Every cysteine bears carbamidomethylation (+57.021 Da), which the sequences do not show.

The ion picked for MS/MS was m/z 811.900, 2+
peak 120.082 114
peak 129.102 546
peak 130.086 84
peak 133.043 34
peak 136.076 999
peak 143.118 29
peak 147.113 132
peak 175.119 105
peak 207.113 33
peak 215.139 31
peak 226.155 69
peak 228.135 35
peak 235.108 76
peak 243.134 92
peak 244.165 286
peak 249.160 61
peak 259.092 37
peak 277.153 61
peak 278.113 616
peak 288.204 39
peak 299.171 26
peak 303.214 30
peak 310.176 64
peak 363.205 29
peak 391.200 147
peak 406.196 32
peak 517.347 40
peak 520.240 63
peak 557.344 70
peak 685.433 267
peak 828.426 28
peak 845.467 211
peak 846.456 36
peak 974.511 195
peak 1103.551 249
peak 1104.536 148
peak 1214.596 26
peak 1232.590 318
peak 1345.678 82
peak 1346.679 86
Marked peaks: 129.10 -> y1-H2O, 130.09 -> y1-NH3, 133.04 -> C(cam) immonium, 136.08 -> Y immonium, 147.11 -> y1, 215.14 -> int(TL), 243.13 -> int(LE), 249.16 -> int(YL-CO), 259.09 -> int(EE), 277.15 -> int(YL), 278.11 -> b2, 303.21 -> y2, 363.21 -> a3, 391.20 -> b3, 406.20 -> int(YLE), 517.35 -> y4, 520.24 -> b4, 685.43 -> y6, 845.47 -> y7, 974.51 -> y8, 1103.55 -> y9, 1232.59 -> y10, 1345.68 -> y11, 1346.68 -> y11 isotope
Peptide: [+43.0058]-AYLEEECPATLRK
Match confidence: very high, 99%
Mods: carbamylation on the N-terminus
Formula: C69H111N19O24S
Intensity explained: 79%
Bond coverage: 9 of 12
Protein's organism: Homo sapiens
Precursor neutral mass: 1621.785 Da
Order not fixed by the main ion series: A1-Y2, P8-A9, T10-L11

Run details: The biological material was derived from Homo sapiens. Conditions of this sample: material: lung tissue; clinical group: lung squamous cell carcinoma tumor; method: label-free LC-MS/MS, Q Exactive, basic reversed-phase fractionation; fraction: bRPLC fraction 02. Digestion enzyme: trypsin. The technique used to fragment the peptides was HCD.